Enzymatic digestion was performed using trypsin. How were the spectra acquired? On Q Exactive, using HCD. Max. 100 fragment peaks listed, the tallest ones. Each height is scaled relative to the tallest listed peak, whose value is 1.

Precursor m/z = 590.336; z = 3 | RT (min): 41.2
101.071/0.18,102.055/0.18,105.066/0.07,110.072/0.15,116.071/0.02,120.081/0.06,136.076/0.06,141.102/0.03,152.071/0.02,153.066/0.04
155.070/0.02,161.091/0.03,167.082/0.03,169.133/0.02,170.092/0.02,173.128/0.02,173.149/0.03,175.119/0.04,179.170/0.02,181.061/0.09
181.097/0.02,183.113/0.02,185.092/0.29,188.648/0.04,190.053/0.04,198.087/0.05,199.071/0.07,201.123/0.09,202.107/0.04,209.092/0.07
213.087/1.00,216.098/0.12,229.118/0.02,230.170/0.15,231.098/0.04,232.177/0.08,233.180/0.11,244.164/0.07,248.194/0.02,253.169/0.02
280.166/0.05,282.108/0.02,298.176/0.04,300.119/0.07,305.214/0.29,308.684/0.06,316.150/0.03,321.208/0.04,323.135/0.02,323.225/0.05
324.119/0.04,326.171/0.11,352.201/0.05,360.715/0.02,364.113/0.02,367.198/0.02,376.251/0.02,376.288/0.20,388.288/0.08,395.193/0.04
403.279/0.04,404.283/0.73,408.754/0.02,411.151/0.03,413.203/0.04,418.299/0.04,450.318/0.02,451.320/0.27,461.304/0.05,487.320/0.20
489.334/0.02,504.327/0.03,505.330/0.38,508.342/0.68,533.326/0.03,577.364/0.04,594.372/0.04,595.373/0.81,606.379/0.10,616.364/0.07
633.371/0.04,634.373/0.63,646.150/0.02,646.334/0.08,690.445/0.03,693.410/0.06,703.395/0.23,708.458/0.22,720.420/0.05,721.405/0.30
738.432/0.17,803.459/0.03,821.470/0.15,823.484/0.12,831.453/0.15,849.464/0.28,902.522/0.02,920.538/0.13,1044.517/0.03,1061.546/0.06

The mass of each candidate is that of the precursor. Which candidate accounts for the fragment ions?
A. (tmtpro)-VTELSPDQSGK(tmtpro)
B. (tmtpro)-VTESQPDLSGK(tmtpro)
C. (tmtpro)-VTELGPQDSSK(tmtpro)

B, namely (tmtpro)-VTESQPDLSGK(tmtpro). Matches among the b and y ions: 6 for A, 12 for B and 4 for C.

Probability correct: 99%
Assigned peaks: 451.320: y1 | 508.342: y2 | 595.373: y3 | 708.458: y4 | 823.484: y5 | 920.538: y6 | 404.283: b1 | 505.330: b2 | 634.373: b3 | 721.405: b4 | 849.464: b5 | 1061.546: b7 | 577.364: y3-H2O | 690.445: y4-H2O | 902.522: y6-H2O | 487.320: b2-H2O | 616.364: b3-H2O | 703.395: b4-H2O | 831.453: b5-H2O | 1044.517: b7-NH3 | 376.288: a1 | 606.379: a3 | 693.410: a4 | 821.470: a5 | 173.128: int. LS-CO | 183.113: int. LS-H2O | 185.092: int. PD-CO | 198.087: int. SQ-H2O | 201.123: int. LS | 213.087: int. PD | 216.098: int. SQ | 229.118: int. DL | 231.098: int. TE | 316.150: int. DLS | 326.171: int. PDL | 413.203: int. PDLS | 101.071: imm(Q) | 102.055: imm(E) | 305.214: intact tag